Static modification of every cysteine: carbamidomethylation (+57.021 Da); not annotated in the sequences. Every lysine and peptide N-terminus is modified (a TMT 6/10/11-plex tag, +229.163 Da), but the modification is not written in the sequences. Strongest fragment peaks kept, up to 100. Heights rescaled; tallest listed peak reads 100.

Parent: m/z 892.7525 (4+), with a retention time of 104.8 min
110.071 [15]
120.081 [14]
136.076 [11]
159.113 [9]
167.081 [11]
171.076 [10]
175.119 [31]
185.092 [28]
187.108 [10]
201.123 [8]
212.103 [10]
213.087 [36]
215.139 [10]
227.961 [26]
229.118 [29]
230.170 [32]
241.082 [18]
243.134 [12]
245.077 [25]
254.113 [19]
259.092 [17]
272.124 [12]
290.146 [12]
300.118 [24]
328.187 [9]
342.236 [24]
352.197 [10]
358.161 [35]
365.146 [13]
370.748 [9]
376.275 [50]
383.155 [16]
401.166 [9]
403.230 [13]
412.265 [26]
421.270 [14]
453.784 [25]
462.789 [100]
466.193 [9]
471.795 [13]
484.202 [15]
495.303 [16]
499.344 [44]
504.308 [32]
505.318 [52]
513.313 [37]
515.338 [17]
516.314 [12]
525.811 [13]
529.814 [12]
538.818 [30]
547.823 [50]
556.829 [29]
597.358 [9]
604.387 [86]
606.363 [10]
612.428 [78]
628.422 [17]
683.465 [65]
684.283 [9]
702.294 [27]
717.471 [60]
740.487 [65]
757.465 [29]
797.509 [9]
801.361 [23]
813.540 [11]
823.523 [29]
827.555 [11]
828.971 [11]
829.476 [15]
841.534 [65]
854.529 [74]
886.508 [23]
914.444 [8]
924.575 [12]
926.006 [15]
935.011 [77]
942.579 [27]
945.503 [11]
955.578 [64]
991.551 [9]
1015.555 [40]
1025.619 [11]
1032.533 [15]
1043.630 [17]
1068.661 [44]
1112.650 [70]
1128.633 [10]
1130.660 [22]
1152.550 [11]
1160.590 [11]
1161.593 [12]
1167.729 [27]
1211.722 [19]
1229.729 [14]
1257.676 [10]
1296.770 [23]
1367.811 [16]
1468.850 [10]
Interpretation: VGILAGTTTSVLDELPDSTTAEVLTHIVEK, probability 0.99
Modifications: only the fixed ones | Chemical formula: C152[13C]8H269N35[15N]2O53 | Theoretical neutral mass: 3566.9701 Da | Precursor error: +3.0 ppm | Explained intensity: 60% | Cleavages seen: 23 of 29 | Stretches of unproven order: V1-I3, L12-E14, P16-D17, S18-T19
Annotation:
  110.07 Imm-H
  159.11 SV-CO internal
  185.09 PD-CO internal
  187.11 SV internal
  201.12 LD-CO internal
  213.09 PD internal
  215.14 LT internal
  229.12 LD internal
  230.17 whole tag
  243.13 EL internal
  245.08 DE internal
  300.12 PDS internal
  328.19 VLD internal
  352.20 LTH internal
  358.16 LDE internal
  376.28 y(1)
  401.17 PDST internal
  499.34 b(3)
  505.32 y(2)
  604.39 y(3)
  612.43 b(4)
  683.47 b(5)
  717.47 y(4)
  740.49 b(6)
  813.54 a(7)
  823.52 b(7)-H2O
  828.97 y(13)^2
  829.48 y(13)^2+i
  841.53 b(7)
  854.53 y(5)
  924.58 b(8)-H2O
  926.01 y(15)-H2O^2
  935.01 y(15)^2
  942.58 b(8)
  955.58 y(6)
  991.55 y(16)^2
  1025.62 b(9)-H2O
  1043.63 b(9)
  1068.66 y(7)
  1112.65 b(10)-H2O
  1130.66 b(10)
  1167.73 y(8)
  1211.72 b(11)-H2O
  1229.73 b(11)
  1296.77 y(9)
  1367.81 y(10)
  1468.85 y(11)

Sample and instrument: Sampled organism(s): Drosophila melanogaster. Recorded for this sample: material: embryos; time: 18-24 h after egg laying; extract: anti-HA immunoprecipitation; mixed conditions: BRWD3-HA IP and Oregon-R control IP, 3 replicates each. The protease here was trypsin. Peptides were fragmented with HCD and the spectra were recorded on Orbitrap Fusion.